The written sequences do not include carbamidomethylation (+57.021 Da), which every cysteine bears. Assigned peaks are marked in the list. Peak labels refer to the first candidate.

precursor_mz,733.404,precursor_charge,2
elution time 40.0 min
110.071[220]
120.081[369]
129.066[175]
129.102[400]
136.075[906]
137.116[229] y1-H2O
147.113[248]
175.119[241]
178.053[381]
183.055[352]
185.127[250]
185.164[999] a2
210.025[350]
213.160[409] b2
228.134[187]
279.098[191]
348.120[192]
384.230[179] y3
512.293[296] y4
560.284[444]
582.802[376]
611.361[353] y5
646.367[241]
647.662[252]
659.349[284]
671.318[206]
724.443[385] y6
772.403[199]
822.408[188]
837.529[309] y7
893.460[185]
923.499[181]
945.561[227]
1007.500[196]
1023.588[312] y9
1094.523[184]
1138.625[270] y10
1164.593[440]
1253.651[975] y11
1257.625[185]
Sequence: VLDDGELLVQQTK[Label:13C(6)15N(2)]
Estimated confidence: 99%
Competing matches: -
Mods: a heavy SILAC label on K13 | Formula: C57[13C]6H108N14[15N]2O23 | Calculated mass: 1464.7915 Da | Intensity explained: 36% | Bond coverage: 8 of 12 | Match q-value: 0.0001 | Protein's organism: Homo sapiens

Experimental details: The sample analysed here came from Homo sapiens. Sample conditions: strain: PC-3; material: cells; extract: streptavidin pull-down of APEX-biotinylated proteins; silac mix: light empty-vector APEX control and heavy APEX-G3BP1. The enzyme used for digestion was trypsin. The instrument was Orbitrap Fusion Lumos, and the fragmentation method was HCD.